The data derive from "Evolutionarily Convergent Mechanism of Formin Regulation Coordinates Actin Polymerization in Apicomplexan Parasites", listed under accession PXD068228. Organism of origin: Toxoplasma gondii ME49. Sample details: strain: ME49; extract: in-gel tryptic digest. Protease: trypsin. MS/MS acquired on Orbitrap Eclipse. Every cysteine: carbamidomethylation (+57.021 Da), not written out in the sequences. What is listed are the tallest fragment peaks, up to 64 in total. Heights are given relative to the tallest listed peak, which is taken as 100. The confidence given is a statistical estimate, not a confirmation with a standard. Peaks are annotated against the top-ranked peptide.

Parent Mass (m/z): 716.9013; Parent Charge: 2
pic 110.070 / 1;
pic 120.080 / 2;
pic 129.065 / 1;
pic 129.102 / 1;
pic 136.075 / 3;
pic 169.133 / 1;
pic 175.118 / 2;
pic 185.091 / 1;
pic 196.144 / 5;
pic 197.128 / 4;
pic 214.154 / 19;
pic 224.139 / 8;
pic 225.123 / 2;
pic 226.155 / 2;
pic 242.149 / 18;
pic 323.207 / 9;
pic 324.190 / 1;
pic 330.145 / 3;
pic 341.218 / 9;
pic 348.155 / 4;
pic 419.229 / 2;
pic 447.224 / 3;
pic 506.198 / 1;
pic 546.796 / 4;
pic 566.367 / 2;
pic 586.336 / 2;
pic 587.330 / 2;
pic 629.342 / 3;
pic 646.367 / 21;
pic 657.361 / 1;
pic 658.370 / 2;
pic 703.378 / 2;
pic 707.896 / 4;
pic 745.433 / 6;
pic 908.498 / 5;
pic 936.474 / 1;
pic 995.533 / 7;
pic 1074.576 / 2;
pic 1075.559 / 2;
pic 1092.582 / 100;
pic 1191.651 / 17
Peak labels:
175.118,y1
646.367,y6
745.433,y7
908.498,y8
995.533,y9
1092.582,y10
546.796,y10 2+
1191.651,y11
242.149,b2
341.218,b3
629.342,y6-NH3
1074.576,y10-H2O
1075.559,y10-NH3
587.330,y11-H2O 2+
224.139,b2-H2O
225.123,b2-NH3
323.207,b3-H2O
324.190,b3-NH3
214.154,a2
707.896,parent-H2O 2+
169.133,int(VP-CO)
185.091,int(PS)
197.128,int(VP)
330.145,int(PSY-H2O)
348.155,int(PSY)
447.224,int(VPSY)
657.361,int(PSYVPL)
120.080,imm F
136.075,imm Y
Candidate peptides:
  QIVPSYVPLGGFR, probability 0.99
Formula: C68H105N17O17; Calculated monoisotopic mass: 1431.7874 Da; Precursor error: +0.4 ppm; Bonds covered: 7 of 12; Protein: Transmembrane protein (TGME49_305270, S8GG18); Taxon: Toxoplasma gondii; Stretches of unproven order: Q1-I2, P8-F12